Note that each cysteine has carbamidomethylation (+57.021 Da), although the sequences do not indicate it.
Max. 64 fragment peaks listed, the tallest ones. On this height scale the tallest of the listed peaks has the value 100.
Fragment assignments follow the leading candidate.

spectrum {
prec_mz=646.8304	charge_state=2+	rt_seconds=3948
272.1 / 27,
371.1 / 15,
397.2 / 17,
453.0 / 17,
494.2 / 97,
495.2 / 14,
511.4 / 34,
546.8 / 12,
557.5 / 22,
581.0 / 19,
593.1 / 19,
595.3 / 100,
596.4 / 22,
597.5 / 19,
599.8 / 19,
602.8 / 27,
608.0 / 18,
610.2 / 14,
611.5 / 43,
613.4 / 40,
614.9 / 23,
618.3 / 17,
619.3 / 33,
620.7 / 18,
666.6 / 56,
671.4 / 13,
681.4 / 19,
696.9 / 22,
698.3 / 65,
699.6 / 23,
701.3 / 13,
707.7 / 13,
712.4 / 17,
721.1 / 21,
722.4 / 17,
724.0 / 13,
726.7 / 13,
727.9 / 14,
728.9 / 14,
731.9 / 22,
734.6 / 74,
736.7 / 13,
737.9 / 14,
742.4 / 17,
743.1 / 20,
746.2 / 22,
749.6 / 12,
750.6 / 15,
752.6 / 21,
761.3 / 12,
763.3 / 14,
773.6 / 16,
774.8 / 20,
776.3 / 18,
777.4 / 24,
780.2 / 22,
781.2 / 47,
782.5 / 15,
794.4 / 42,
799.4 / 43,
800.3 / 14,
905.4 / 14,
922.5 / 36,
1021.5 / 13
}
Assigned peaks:
| m/z | ion |
|---|---|
| 397.2 | y(3) |
| 494.2 | y(4) |
| 595.3 | y(5) |
| 794.4 | y(7) |
| 922.5 | y(8) |
| 1021.5 | y(9) |
| 511.4 | y(9)++ |
| 272.1 | b(3) |
| 371.1 | b(4) |
| 698.3 | b(7) |
| 799.4 | b(8) |
| 777.4 | y(7)-NH3 |
| 905.4 | y(8)-NH3 |
| 495.2 | y(4) M+1 |
| 596.4 | y(5) M+1 |
| 800.3 | b(8) M+1 |
Candidates: {"DGVVQQATPHIQ": "99%"}
Calculated monoisotopic mass: 1291.6521 Da; Precursor mass error: -4.5 ppm; Bond coverage: 6 of 11; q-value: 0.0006; Residues the ladder does not order: D1-V3, Q6-A7, H10-Q12

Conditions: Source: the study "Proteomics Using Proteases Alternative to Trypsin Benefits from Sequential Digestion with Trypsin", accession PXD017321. Organism: Schizosaccharomyces pombe OY26. Experimental condition: strain: oy26; material: whole cell lysate; extract: in-gel digest with AspN. Proteins were proteolysed with Asp-N. The instrument was LTQ Orbitrap Elite, and the fragmentation method was CID. MS2 resolution: low (0.5 m/z tolerance).